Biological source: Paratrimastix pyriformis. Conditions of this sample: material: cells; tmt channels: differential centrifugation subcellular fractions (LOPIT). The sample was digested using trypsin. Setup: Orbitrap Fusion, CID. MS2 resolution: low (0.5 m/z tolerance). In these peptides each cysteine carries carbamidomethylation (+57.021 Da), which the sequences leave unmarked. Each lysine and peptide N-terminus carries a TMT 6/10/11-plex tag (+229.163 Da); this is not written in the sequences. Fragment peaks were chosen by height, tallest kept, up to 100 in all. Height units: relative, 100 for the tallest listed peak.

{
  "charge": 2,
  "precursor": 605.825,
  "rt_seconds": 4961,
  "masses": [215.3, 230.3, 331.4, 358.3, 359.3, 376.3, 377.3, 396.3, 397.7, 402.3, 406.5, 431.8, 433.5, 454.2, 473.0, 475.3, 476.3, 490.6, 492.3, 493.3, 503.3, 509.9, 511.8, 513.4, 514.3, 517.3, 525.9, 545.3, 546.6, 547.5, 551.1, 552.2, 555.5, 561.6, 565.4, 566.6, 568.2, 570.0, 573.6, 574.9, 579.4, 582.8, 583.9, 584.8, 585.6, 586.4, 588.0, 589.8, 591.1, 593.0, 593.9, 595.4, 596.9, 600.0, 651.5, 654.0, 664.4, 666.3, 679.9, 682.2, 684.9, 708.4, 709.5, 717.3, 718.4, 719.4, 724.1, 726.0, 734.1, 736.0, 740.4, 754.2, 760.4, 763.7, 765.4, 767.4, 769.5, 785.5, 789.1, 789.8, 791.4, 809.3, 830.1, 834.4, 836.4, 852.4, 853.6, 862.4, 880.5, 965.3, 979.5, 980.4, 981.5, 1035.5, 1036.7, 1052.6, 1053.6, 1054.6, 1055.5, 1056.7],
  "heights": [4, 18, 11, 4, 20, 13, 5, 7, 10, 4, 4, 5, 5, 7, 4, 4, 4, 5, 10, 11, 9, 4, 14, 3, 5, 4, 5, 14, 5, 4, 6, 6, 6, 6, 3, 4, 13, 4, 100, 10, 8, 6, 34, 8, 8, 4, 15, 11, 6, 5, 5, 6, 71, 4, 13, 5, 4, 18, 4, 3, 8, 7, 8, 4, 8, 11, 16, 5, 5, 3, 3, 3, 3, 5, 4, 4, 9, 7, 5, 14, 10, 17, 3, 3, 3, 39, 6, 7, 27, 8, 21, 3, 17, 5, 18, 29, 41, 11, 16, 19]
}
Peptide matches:
* EWYTAVGR (99%)
Mods: only the fixed ones | Elemental formula: C53[13C]4H84N13[15N]O15 | Calculated monoisotopic mass: 1209.6345 Da | Backbone bonds with an ion: 7 of 7 | Taxon: Paratrimastix pyriformis | Measured neutral mass: 1209.635 Da
Assigned peaks: 331.4 [y3 or a1]; 359.3 [b1]; 402.3 [y4]; 503.3 [y5]; 517.3 [a2]; 545.3 [b2]; 596.9 [parent-H2O^2]; 666.3 [y6]; 708.4 [b3]; 791.4 [b4-H2O]; 809.3 [b4]; 834.4 [y7-H2O]; 852.4 [y7]; 862.4 [b5-H2O]; 880.5 [b5]; 979.5 [b6]; 980.4 [b6 isotope]; 1036.7 [b7]